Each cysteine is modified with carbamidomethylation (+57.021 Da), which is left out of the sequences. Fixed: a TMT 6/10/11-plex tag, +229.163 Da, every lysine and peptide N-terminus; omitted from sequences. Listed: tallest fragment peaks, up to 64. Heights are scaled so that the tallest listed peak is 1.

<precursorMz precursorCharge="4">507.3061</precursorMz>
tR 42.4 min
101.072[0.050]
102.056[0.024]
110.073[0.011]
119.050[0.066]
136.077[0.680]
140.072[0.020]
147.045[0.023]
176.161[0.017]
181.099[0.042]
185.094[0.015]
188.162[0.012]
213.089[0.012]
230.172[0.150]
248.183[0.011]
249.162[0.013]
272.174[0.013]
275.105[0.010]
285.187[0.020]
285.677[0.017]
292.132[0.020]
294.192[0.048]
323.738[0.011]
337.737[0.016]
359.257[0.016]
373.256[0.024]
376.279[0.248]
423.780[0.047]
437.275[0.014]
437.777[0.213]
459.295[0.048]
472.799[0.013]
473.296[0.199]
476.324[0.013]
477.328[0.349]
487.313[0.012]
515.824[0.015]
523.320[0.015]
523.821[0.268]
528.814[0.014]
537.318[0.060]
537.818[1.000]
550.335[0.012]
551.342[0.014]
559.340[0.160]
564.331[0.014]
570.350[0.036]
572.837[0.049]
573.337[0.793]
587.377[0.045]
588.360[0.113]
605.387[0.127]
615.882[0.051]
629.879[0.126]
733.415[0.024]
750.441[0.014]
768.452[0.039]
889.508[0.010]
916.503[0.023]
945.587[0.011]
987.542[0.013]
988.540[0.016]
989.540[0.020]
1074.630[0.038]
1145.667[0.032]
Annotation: 101.07 imm(Q), 102.06 imm(E), 136.08 imm(Y), 230.17 whole tag, 292.13 int. YQ, 294.19 y3-H2O²⁺, 337.74 b2²⁺, 373.26 b3²⁺, 376.28 y1, 437.78 b4²⁺, 473.30 b5²⁺, 477.33 y2, 528.81 b6-H2O²⁺, 537.82 b6²⁺, 564.33 b7-H2O²⁺, 573.34 b7²⁺, 587.38 y3-H2O, 588.36 y3-NH3, 605.39 y3, 629.88 b8²⁺, 750.44 y4-H2O, 768.45 y4, 945.59 b5, 1074.63 b6, 1145.67 b7
Hits:
- SKAEAEALYQTK: confident, 99%
Elemental formula: C82[13C]12H155N18[15N]3O27; Calculated monoisotopic mass: 2025.1715 Da; Backbone bonds with an ion: 10 of 11; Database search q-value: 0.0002; Neutral mass: 2025.195 Da

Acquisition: Conditions of this sample: organism: Mus musculus; material: skin; treatment: vehicle (propylene glycol, ethanol, water); time: 1 week; fraction: 4. The proteins had been digested by trypsin. MS2 spectra: HCD, acquired on Q Exactive.